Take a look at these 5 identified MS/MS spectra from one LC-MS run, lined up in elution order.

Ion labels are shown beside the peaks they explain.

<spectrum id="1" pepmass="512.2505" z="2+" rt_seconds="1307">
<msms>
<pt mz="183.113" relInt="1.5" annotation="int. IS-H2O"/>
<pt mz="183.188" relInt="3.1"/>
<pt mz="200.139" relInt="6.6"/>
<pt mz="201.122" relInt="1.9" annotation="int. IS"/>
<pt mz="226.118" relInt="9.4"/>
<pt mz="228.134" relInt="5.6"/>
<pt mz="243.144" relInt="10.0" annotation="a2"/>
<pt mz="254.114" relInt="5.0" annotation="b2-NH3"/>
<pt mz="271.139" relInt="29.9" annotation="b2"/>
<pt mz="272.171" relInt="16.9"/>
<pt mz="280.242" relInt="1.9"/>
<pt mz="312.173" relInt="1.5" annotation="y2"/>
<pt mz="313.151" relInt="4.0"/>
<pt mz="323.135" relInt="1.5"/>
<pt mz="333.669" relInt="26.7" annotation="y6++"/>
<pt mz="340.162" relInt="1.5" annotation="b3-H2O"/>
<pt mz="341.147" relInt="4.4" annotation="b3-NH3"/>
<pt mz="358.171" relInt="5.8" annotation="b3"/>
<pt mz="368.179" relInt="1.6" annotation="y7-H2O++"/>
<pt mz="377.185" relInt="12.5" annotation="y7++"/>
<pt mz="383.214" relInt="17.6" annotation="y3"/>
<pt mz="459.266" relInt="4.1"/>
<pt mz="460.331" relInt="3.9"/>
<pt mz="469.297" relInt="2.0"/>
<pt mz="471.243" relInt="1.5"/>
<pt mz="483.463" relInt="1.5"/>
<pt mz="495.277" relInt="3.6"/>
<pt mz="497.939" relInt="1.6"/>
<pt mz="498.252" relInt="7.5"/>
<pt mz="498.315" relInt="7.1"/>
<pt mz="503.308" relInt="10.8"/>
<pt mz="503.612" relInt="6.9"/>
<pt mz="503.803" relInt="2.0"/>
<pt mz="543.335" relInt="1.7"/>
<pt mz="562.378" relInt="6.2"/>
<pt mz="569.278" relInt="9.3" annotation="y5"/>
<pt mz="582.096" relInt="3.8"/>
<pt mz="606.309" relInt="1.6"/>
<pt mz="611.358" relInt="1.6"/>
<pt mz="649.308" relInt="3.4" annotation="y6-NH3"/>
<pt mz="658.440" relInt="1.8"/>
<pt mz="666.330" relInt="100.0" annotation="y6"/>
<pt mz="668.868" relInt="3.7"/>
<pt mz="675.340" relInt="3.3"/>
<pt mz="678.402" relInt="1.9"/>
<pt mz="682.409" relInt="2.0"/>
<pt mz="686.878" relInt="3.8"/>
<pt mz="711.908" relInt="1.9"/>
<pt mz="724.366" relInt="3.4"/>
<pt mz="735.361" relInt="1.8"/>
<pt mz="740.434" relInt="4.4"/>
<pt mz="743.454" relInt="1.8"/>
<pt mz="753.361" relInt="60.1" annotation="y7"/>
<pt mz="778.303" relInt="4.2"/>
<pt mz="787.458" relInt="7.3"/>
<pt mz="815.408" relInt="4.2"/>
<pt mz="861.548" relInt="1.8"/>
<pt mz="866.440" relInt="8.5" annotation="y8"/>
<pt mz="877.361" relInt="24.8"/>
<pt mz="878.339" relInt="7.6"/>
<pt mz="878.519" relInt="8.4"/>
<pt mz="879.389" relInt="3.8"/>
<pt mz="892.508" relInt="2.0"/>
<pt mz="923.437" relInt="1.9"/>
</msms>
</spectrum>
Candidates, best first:
1. (+43.01)-NISPADAHR, firm, 99%
Chemical formula: C41H66N16O15 | Calculated monoisotopic mass: 1022.4894 Da | Measured neutral mass: 1022.486 Da | Residues whose order the peaks leave open: A5-D6, H8-R9

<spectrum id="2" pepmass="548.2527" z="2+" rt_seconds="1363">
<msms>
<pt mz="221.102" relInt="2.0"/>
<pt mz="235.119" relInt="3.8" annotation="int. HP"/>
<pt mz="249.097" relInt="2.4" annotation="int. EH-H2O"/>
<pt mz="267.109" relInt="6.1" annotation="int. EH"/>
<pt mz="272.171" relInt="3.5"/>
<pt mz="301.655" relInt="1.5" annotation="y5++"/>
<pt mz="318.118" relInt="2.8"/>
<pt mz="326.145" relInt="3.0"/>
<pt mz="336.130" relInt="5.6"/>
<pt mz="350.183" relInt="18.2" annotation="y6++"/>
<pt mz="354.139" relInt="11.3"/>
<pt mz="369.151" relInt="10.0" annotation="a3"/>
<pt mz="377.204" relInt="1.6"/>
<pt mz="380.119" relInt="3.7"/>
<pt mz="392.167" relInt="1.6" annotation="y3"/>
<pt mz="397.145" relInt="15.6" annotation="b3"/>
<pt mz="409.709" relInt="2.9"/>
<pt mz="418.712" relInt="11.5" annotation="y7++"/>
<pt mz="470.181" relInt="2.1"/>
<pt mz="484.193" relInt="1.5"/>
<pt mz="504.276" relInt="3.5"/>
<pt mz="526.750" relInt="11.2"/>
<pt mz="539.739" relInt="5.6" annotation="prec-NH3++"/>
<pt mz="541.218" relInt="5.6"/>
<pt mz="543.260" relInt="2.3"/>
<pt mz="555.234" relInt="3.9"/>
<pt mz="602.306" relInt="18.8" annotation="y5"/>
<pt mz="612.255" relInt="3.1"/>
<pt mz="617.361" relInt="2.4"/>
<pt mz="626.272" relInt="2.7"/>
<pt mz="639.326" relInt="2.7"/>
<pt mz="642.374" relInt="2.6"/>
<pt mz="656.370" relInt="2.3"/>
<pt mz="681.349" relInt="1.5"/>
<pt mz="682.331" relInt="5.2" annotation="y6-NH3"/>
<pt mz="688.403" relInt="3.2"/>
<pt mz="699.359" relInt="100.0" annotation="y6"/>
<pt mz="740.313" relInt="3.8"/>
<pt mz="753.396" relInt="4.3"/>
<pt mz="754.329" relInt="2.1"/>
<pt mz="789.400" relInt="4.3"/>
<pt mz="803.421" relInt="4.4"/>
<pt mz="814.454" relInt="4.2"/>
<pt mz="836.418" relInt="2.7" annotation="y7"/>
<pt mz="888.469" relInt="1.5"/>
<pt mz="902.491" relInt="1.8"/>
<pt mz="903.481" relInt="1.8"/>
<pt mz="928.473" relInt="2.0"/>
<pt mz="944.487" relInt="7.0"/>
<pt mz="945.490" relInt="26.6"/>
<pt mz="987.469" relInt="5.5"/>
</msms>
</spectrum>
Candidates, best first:
1. (+43.01)-SEHPPLC(+57.02)GR, firm, 98%
Chemical formula: C44H70N16O15S | Calculated monoisotopic mass: 1094.4927 Da | Measured neutral mass: 1094.491 Da | Residues whose order the peaks leave open: S1-E2, P5-L6, C7-R9

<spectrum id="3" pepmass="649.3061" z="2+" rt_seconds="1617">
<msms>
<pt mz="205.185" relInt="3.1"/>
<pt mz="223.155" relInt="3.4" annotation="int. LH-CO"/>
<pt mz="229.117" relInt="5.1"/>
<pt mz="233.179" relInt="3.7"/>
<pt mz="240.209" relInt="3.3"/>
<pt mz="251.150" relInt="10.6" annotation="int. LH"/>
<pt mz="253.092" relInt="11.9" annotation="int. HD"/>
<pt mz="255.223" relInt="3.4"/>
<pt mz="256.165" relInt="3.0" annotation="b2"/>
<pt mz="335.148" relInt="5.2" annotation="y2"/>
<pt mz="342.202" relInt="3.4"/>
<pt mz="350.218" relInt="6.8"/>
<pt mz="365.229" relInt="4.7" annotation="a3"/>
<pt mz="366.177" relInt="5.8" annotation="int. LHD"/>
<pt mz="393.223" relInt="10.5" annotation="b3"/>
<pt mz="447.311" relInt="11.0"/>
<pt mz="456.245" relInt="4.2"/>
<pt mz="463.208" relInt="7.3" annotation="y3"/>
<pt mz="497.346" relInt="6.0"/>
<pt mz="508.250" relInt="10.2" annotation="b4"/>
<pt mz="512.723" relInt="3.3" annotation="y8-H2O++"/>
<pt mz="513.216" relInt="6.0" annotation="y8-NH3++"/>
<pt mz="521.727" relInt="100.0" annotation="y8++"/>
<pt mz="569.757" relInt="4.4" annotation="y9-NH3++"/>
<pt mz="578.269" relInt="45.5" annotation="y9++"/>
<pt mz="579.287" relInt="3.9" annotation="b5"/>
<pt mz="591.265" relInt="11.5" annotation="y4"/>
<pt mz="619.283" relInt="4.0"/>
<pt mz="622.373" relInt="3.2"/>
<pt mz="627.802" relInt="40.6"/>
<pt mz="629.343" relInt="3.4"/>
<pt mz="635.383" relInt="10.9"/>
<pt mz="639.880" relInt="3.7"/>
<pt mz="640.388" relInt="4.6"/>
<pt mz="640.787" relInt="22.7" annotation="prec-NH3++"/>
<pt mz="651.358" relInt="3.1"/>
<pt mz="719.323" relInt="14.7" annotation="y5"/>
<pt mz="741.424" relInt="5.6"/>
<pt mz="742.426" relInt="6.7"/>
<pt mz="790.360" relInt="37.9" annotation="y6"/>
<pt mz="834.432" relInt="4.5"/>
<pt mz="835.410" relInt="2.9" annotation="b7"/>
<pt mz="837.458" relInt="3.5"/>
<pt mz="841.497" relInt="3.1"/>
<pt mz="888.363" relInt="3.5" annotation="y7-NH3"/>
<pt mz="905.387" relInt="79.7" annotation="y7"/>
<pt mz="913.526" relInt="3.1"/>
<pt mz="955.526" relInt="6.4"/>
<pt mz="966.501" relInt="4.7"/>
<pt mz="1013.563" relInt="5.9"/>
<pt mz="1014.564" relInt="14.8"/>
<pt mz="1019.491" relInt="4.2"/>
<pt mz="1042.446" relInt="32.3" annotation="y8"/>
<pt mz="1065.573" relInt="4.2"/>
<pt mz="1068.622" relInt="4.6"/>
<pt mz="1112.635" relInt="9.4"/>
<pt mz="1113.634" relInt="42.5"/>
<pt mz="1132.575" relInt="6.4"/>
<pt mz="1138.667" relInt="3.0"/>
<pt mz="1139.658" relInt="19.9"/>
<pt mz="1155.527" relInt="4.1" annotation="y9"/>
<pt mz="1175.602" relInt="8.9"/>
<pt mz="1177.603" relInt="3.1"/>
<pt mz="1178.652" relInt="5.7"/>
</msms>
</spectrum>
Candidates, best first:
1. (+43.01)-VLHDAQQQC(+57.02)R, firm, 99%
Chemical formula: C51H84N20O18S | Calculated monoisotopic mass: 1296.5993 Da | Measured neutral mass: 1296.598 Da | Residues whose order the peaks leave open: C9-R10

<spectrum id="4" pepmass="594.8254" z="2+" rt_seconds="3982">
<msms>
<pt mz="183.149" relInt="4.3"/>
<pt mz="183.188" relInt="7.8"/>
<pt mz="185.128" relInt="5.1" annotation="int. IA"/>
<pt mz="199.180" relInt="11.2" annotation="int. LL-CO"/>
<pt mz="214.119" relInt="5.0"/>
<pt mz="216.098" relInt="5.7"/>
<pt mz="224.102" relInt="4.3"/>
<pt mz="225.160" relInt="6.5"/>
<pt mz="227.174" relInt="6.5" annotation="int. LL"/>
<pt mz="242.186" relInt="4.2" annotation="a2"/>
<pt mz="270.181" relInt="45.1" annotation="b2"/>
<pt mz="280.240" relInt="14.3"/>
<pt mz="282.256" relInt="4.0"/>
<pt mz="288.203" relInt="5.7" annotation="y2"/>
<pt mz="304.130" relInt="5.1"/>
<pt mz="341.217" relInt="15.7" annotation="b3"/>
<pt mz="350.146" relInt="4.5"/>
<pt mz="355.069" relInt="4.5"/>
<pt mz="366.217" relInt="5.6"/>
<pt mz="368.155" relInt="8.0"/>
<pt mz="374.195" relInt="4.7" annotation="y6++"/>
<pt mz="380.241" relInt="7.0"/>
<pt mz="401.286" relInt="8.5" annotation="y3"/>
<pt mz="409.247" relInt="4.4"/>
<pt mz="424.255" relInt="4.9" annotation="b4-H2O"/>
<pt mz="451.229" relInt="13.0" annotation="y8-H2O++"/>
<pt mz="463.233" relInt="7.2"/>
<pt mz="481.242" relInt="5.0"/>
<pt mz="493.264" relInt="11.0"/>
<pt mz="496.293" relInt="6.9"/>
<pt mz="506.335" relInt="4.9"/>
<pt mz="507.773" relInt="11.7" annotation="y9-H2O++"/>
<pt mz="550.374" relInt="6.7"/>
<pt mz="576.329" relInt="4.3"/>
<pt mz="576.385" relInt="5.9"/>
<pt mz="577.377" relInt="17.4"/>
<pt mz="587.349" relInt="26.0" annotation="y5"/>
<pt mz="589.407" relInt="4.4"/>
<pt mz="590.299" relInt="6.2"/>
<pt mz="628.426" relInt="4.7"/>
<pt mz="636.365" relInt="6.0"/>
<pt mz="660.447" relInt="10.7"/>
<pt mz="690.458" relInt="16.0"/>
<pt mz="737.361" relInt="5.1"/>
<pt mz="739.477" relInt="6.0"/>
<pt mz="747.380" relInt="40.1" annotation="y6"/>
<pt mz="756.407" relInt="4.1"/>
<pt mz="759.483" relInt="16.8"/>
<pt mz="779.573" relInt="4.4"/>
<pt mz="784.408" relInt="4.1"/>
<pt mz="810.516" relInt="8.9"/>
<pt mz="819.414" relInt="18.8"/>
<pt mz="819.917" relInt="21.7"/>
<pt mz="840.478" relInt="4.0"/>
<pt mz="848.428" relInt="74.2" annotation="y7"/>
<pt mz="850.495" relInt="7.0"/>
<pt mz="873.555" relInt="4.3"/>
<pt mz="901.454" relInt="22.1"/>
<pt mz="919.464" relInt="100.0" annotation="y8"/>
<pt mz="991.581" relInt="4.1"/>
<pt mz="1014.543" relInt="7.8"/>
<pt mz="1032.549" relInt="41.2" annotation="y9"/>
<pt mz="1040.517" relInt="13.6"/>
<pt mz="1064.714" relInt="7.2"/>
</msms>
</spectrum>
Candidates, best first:
1. (+43.01)-IIATC(+57.02)GELLR, firm, 99%
Chemical formula: C50H89N15O16S | Calculated monoisotopic mass: 1187.6332 Da | Measured neutral mass: 1187.636 Da | Residues whose order the peaks leave open: G6-E7, L9-R10

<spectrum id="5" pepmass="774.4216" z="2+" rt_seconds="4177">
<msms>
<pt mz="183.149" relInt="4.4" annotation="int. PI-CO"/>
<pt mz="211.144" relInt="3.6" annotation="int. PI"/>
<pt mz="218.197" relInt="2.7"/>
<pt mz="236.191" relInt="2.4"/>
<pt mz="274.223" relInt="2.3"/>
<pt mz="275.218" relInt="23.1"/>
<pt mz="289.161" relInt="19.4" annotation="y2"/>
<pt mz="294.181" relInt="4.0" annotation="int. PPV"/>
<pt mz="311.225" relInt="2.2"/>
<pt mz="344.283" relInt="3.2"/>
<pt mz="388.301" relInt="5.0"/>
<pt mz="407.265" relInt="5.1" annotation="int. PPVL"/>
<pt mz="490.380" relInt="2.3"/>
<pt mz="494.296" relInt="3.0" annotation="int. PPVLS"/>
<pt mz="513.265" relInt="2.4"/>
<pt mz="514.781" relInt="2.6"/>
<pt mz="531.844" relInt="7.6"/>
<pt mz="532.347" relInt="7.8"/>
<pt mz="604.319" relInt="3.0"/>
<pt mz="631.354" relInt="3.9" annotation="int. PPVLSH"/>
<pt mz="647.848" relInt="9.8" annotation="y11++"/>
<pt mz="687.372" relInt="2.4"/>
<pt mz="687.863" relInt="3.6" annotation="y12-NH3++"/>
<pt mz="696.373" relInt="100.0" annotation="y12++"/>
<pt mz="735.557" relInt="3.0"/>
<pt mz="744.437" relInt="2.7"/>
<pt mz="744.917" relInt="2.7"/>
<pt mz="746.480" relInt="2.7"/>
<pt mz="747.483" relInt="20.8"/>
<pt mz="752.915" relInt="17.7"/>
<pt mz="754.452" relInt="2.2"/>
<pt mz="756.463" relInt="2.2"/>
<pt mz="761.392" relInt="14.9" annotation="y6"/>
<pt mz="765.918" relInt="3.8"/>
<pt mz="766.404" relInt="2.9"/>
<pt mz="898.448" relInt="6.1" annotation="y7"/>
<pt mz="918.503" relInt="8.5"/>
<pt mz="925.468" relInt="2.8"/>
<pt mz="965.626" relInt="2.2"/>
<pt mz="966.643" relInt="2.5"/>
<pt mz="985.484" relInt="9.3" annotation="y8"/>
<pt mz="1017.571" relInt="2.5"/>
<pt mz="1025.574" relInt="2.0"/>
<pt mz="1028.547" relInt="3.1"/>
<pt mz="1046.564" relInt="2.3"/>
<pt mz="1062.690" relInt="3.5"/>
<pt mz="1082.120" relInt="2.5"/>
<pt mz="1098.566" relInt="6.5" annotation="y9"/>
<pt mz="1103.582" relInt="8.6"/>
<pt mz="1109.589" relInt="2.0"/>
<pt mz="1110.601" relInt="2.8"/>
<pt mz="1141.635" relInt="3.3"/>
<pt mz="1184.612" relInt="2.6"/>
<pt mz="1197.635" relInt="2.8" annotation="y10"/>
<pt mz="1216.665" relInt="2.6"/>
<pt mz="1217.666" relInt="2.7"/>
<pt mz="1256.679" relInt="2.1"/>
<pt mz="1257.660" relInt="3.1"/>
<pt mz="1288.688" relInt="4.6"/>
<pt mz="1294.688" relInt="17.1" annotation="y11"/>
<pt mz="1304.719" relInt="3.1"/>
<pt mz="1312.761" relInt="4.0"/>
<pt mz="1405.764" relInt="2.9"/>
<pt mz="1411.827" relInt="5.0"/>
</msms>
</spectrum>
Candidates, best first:
1. (+43.01)-LPPVLSHPIFDNR, firm, 99%
Chemical formula: C71H110N20O19 | Calculated monoisotopic mass: 1546.8256 Da | Measured neutral mass: 1546.829 Da | Residues whose order the peaks leave open: P8-D11, N12-R13

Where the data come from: Taxonomy: Homo sapiens. The sample: strain: BT-474; material: cultured breast cancer cells; extract: full proteome, hydrophilic strong anion exchange fractionation; fraction: 5. Enzymatic digestion was performed using trypsin. The peptide ions were fragmented by HCD.